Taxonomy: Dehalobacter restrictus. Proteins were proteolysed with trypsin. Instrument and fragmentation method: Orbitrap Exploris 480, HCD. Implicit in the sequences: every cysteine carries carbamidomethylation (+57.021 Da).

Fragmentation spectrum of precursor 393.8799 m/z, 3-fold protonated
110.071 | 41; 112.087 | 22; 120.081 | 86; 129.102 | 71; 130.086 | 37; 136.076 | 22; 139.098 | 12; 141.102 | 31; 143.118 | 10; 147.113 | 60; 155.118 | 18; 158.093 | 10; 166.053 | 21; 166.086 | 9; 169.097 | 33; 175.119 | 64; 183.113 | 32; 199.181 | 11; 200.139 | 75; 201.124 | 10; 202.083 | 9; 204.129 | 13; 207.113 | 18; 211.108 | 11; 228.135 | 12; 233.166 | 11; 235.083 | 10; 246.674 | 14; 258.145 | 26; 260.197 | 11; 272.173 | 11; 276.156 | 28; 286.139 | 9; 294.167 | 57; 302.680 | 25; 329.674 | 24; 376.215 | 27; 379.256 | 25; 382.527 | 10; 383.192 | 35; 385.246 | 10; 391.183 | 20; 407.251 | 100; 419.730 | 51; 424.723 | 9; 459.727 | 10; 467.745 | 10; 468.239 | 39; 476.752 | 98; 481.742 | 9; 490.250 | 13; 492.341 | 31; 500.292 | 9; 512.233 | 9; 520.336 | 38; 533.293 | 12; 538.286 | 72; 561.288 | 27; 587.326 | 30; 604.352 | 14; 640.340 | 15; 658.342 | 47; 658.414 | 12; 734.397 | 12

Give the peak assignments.
- imm. R-NH3, 112.087
- imm. F, 120.081
- y1-NH3, 158.093
- y1, 175.119
- a2, 200.139
- b2-NH3, 211.108
- b2, 228.135
- y5-NH3^2, 294.167
- y5^2, 302.680
- y6^2, 376.215
- y7^2, 419.730
- y8-H2O^2, 467.745
- y8-NH3^2, 468.239
- y8^2, 476.752
- y4-NH3, 500.292
- y9^2, 533.293
- y5-NH3, 587.326
- y5, 604.352
- y6-NH3, 734.397

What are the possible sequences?
NLNSFSSVRR
Certainty: 0.99